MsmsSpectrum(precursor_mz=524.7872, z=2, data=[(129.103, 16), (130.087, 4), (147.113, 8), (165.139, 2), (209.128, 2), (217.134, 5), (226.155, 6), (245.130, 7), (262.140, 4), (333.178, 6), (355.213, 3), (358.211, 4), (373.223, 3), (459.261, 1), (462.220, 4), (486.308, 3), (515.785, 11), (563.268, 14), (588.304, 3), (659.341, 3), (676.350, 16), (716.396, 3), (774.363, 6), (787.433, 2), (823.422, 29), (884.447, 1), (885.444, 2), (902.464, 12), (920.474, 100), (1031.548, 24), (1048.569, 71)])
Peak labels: 147.113 (y1) | 262.140 (y2) | 333.178 (y3) | 462.220 (y4) | 563.268 (y5) | 676.350 (y6) | 823.422 (y7) | 920.474 (y8) | 226.155 (b2) | 373.223 (b3) | 486.308 (b4) | 716.396 (b6) | 787.433 (b7) | 902.464 (b8) | 129.103 (y1-18) | 130.087 (y1-17) | 209.128 (b2-17) | 355.213 (b3-18) | 884.447 (b8-18) | 885.444 (b8-17) | 515.785 (precursor-18^2) | 1048.569 (precursor) | 217.134 (int(PF-28)) | 245.130 (int(PF)) | 358.211 (int(PFI)) | 459.261 (int(PFIT)) | 588.304 (int(PFITE)) | 659.341 (int(PFITEA))
Peptide candidates:
- KPFITEADK (confidence 99%)
Modified residues: none | Formula: C48H77N11O15 | Calculated monoisotopic mass: 1047.5601 Da | Error: -0.2 ppm | Matched intensity: 92% | Cleavages seen: 8 of 8 | Protein: Sex-determining region Y protein (LOC113501360, A0A7E5WC57) | Position in protein: 95-103 | Stretches of unproven order: none

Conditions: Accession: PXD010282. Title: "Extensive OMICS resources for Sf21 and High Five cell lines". Species listed for the study: Spodoptera frugiperda and Trichoplusia ni. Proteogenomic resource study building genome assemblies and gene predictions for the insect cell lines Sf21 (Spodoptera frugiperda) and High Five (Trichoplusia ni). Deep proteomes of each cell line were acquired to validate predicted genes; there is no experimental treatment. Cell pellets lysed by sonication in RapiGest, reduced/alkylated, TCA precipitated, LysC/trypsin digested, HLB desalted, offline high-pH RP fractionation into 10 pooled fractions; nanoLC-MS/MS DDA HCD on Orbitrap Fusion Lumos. Proteins were subjected to digestion with trypsin. Where isotope peaks gave a fragment's charge, it was converted to its singly charged m/z.